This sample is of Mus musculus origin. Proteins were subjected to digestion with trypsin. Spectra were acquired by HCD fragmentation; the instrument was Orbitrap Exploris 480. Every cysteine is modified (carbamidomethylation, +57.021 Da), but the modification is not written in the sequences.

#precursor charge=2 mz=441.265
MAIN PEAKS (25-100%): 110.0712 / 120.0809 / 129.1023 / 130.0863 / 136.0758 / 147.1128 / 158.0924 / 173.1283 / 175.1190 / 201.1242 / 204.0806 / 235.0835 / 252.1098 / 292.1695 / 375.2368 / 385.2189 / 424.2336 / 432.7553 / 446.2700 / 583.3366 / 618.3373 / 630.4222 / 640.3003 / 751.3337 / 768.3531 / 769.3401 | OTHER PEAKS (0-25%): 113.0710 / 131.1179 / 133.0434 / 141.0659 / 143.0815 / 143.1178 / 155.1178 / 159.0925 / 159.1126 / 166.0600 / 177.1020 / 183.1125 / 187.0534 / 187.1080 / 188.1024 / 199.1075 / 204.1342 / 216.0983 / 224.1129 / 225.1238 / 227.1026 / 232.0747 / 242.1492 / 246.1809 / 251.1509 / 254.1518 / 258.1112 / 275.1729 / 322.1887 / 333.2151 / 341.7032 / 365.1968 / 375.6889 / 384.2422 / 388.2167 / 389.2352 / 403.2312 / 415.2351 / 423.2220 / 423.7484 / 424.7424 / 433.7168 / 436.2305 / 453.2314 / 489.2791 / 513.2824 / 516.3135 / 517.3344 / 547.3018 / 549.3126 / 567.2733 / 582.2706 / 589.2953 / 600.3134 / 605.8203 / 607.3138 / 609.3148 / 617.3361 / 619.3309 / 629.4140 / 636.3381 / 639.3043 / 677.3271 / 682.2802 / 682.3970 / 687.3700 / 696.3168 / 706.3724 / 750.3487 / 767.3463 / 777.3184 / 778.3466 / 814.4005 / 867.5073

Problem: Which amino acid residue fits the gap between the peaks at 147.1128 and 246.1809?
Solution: They sit 99.0681 apart, and that matches valine (V) (residue mass 99.0684).

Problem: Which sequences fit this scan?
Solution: NHLALSVK
Match probability: 0.99

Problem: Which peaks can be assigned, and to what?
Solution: {"110.0712": "immonium H", "129.1023": "y1-H2O", "130.0863": "y1-NH3", "147.1128": "y1", "224.1129": "a2", "235.0835": "b2-NH3", "246.1809": "y2", "252.1098": "b2", "322.1887": "internal-HLA", "333.2151": "y3", "365.1968": "b3", "375.2368": "y7-H2O++", "384.2422": "y7++", "432.7553": "precursor-NH3++", "436.2305": "b4", "517.3344": "y5", "549.3126": "b5", "618.3373": "b6-H2O", "630.4222": "y6", "636.3381": "b6"}
Likely also present: CAPETHLIQAGK (3+), giving y2 204.1342, b2 232.0747, y3 275.1729, y4 403.2312, y5 516.3135, y8 867.5073